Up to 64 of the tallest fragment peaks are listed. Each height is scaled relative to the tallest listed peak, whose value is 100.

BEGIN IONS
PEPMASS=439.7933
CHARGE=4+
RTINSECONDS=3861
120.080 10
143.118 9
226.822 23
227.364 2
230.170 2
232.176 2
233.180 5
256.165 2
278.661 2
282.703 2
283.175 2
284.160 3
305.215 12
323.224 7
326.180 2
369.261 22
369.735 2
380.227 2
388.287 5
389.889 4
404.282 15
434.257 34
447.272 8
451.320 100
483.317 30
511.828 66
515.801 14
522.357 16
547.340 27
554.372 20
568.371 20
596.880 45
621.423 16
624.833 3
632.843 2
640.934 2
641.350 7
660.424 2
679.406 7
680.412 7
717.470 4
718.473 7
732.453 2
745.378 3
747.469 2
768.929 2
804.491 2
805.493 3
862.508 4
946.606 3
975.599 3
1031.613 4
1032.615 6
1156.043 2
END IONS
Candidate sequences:
- [TMTpro]-K[TMTpro]IDGLGIK[TMTpro] | very strong
Mods: a TMTpro tag on the N-terminus, a TMTpro tag on K1 and a TMTpro tag on K8 | Formula: C62[13C]21H145N13[15N]6O20 | Theoretical neutral mass: 1755.1440 Da | Share of listed intensity explained: 51% | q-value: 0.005 | Measured neutral mass: 1755.144 Da | Order taken from the database: I2-D3
Matched peaks: y1 at 451.320 | b4²⁺ at 511.828 | b6²⁺ at 596.880 | b3²⁺ at 483.317 | b1²⁺ at 369.261 | b5²⁺ at 568.371 | y3 at 621.423 | cleaved tag at 305.215 | y2²⁺ at 282.703

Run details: Protein cleavage by trypsin. Recorded on Orbitrap Fusion Lumos.